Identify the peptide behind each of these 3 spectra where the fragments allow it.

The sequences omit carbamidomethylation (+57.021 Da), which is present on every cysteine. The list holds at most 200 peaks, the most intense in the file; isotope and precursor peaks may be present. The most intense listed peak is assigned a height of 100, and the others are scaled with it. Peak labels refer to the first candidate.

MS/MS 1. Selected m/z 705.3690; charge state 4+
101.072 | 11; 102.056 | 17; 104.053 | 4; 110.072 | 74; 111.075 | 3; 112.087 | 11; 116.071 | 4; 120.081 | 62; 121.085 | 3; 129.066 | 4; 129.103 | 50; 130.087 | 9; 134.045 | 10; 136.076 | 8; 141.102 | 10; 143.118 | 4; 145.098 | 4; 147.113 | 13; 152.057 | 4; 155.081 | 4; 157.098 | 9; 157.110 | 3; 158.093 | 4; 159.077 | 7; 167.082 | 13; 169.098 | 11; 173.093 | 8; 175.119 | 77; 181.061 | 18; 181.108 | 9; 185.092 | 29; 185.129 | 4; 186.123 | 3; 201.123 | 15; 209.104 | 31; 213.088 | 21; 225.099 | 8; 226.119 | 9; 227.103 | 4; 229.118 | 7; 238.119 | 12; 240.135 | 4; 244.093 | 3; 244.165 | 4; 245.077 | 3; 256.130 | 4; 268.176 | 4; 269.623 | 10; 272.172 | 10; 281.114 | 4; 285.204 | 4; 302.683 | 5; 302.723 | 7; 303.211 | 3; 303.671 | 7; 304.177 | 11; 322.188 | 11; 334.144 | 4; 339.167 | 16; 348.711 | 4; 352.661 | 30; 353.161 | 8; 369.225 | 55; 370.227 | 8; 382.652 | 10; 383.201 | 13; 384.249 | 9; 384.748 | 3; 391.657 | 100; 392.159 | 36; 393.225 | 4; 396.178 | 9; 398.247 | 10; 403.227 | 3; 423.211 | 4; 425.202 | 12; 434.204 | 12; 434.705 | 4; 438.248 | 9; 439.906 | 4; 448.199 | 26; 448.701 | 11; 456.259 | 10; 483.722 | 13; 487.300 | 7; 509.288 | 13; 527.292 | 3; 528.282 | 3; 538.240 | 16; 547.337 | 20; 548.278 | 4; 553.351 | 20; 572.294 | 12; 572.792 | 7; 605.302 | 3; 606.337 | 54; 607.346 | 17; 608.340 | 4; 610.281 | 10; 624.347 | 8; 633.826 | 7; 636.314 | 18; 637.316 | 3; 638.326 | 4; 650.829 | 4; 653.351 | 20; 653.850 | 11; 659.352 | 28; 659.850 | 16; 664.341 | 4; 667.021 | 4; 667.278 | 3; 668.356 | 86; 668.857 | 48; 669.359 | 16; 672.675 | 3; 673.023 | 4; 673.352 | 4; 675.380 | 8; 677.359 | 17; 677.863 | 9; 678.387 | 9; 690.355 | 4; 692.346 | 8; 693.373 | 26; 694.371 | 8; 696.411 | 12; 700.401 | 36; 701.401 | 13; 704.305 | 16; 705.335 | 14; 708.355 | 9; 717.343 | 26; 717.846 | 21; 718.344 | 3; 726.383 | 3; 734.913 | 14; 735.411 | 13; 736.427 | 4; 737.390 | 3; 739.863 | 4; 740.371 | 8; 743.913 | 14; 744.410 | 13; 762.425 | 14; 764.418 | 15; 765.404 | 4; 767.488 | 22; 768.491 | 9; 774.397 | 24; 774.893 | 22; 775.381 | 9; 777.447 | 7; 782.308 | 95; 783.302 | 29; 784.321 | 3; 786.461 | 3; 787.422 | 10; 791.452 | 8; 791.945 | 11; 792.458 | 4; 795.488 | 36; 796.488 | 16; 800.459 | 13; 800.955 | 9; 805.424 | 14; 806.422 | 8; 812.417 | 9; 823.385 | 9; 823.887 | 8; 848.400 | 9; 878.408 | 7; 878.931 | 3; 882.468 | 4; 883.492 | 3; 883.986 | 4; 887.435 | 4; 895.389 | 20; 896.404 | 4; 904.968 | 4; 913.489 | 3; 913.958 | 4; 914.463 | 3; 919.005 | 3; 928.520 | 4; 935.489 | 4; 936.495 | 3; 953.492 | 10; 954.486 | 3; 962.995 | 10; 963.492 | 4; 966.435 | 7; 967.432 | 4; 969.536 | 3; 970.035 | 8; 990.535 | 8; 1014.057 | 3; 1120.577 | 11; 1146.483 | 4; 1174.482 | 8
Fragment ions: no assignments
Shortlist: no peptide assigned

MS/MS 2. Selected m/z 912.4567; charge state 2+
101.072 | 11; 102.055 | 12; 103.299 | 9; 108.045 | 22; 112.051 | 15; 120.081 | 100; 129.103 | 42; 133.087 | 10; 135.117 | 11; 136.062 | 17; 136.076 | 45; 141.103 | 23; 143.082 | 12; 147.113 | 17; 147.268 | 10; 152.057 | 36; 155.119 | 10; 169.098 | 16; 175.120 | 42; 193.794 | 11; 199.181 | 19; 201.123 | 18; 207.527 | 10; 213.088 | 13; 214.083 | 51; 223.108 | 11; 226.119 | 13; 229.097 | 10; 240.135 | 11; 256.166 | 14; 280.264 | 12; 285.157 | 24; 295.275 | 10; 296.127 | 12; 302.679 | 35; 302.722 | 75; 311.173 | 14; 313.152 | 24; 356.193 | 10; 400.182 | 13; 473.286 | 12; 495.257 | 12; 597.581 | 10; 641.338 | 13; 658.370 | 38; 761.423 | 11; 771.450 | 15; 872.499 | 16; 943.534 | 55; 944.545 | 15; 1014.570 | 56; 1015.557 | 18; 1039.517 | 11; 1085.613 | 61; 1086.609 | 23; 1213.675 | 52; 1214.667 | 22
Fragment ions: 101.072 imm(Q), 175.120 y1, 214.083 b3-H3PO4, 313.152 b4-H3PO4, 356.193 internal LNAG, 400.182 b5-H3PO4, 473.286 y4, 658.370 y6, 771.450 y7, 872.499 y8, 943.534 y9, 944.545 y9+i, 1014.570 y10, 1015.557 y10+i, 1085.613 y11, 1086.609 y11+i, 1213.675 y12, 1214.667 y12+i
Shortlist: {"SGS(ph)VSLQAAATLNAGLQR": "toss-up, 40%", "SGSVS(ph)LQAAATLNAGLQR": "long shot, 30%", "S(ph)GSVSLQAAATLNAGLQR": "long shot, 30%"}
The doubt is over which residue is modified.

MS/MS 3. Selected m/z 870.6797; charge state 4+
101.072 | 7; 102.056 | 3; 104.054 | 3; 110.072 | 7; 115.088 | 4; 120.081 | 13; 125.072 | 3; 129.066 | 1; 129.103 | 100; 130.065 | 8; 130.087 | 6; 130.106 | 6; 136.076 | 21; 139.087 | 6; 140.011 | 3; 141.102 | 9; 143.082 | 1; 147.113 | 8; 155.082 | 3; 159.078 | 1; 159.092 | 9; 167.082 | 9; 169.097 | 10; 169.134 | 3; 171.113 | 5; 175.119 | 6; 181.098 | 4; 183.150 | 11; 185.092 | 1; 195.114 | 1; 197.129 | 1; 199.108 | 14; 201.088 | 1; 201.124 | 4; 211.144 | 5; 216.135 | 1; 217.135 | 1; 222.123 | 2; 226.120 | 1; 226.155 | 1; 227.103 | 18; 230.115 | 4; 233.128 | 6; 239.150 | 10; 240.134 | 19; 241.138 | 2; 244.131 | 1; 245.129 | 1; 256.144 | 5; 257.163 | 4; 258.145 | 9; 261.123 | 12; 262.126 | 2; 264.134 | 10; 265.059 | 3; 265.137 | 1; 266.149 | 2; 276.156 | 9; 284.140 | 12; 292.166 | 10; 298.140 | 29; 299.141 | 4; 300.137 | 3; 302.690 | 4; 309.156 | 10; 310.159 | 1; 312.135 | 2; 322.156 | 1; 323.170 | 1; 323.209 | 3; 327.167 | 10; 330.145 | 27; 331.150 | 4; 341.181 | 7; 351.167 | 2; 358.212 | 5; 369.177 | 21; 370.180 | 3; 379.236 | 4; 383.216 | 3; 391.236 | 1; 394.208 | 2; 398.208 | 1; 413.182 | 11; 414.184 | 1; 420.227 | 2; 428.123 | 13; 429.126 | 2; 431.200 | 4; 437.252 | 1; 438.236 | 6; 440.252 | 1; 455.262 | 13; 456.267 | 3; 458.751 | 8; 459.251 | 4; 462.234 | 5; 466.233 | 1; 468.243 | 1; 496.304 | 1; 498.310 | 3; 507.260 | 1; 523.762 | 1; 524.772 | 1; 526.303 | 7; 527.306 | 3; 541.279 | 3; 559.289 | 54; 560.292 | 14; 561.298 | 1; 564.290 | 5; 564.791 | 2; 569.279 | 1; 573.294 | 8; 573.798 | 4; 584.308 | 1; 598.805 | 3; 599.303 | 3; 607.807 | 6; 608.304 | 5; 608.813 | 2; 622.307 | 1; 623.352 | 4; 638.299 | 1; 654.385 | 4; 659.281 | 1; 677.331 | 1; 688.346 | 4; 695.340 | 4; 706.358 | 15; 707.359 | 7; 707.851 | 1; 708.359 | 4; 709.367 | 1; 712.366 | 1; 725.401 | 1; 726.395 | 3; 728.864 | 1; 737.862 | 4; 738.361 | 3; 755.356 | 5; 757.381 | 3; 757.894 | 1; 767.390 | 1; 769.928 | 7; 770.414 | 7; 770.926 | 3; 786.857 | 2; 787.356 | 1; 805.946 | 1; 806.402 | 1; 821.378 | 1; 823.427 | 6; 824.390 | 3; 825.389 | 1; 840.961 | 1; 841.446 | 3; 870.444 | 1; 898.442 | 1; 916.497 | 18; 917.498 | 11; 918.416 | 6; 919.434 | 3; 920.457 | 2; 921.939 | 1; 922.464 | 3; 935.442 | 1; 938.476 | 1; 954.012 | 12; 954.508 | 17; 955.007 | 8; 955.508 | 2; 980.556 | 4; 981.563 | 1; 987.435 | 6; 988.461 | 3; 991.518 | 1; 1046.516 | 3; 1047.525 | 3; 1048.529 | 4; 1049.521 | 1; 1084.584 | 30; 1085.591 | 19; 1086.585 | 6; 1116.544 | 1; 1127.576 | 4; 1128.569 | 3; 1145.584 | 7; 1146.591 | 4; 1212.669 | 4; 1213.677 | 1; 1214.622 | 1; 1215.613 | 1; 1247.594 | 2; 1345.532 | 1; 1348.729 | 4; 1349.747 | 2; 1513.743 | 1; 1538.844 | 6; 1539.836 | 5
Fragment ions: no assignments
Shortlist: no peptide assigned

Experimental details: Sample source (organism): Neurospora crassa. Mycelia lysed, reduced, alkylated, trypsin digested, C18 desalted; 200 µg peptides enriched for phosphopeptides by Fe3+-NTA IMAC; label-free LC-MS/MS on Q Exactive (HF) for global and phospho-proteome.